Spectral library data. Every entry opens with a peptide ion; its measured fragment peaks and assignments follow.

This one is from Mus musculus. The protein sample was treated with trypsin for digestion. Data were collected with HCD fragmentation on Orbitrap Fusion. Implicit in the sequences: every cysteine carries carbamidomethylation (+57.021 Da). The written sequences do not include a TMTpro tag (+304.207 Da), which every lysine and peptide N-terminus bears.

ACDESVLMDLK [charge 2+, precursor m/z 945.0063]
101.236 ... 6,
112.183 ... 7,
149.509 ... 10,
149.518 ... 7,
149.527 ... 10,
149.536 ... 9,
149.545 ... 31,
149.554 ... 40,
149.565 ... 85,
149.576 ... 36,
149.585 ... 29,
149.594 ... 17,
149.603 ... 11,
149.612 ... 11,
149.620 ... 9,
149.640 ... 8,
149.658 ... 8,
168.776 ... 8,
172.470 ... 8,
173.496 ... 17,
173.504 ... 14,
196.970 ... 9,
230.171 ... 16,
233.181 ... 12,
290.531 ... 9,
305.215 ... 27 "intact tag",
376.254 ... 19 "b1",
418.300 ... 36,
451.322 ... 39 "y1",
546.356 ... 17,
564.405 ... 47 "y2",
592.226 ... 10,
618.398 ... 14,
619.401 ... 28,
651.312 ... 28 "b3",
679.432 ... 21 "y3",
716.465 ... 15,
717.468 ... 38,
718.471 ... 78,
780.354 ... 15 "b4",
810.484 ... 16 "y4",
830.553 ... 28,
831.555 ... 100,
867.385 ... 20 "b5",
923.561 ... 15 "y5",
966.455 ... 29 "b6",
1079.536 ... 28 "b7",
1215.682 ... 14,
1325.617 ... 20 "b9",
1327.700 ... 10,
1472.350 ... 12,
1588.176 ... 15,
1588.399 ... 16,
1681.142 ... 11,
1729.851 ... 16,
1733.886 ... 14
Confidence in the match: high, 99%

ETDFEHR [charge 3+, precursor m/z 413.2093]
102.055 ... 13 "immonium E",
103.850 ... 4,
104.726 ... 3,
107.307 ... 3,
110.072 ... 47 "immonium H",
112.087 ... 6 "immonium R-NH3",
114.272 ... 4,
116.071 ... 10,
120.081 ... 100 "immonium F",
124.817 ... 3,
124.865 ... 4,
136.185 ... 4,
138.776 ... 4,
153.111 ... 5,
155.093 ... 5,
156.077 ... 7,
156.593 ... 9 "y2(2+)",
158.093 ... 9 "y1-NH3",
173.497 ... 66,
173.506 ... 16,
175.119 ... 78 "y1",
180.089 ... 7,
185.166 ... 5,
197.327 ... 6,
217.657 ... 5,
221.104 ... 13,
230.171 ... 7,
235.108 ... 10,
249.099 ... 7 "int(EH-H2O)",
267.109 ... 6 "int(EH)",
276.903 ... 6,
277.142 ... 5,
294.169 ... 8 "y2-H2O",
295.153 ... 13 "y2-NH3",
301.142 ... 7,
305.216 ... 27 "intact tag",
312.179 ... 85 "y2",
314.664 ... 5,
347.979 ... 7,
380.754 ... 10,
406.183 ... 9,
406.264 ... 19 "a1",
423.212 ... 16 "y3-H2O",
434.259 ... 50 "b1",
441.222 ... 24 "y3",
476.847 ... 5,
476.913 ... 5,
477.134 ... 7,
507.306 ... 7 "a2",
517.295 ... 12 "b2-H2O",
535.305 ... 12 "b2",
537.661 ... 5,
588.292 ... 34 "y4",
627.293 ... 6,
650.335 ... 35 "b3",
703.314 ... 7 "y5",
804.372 ... 7 "y6",
818.801 ... 6,
1072.741 ... 6,
1201.015 ... 7,
1208.928 ... 6,
1216.708 ... 7
Confidence in the match: high, 99%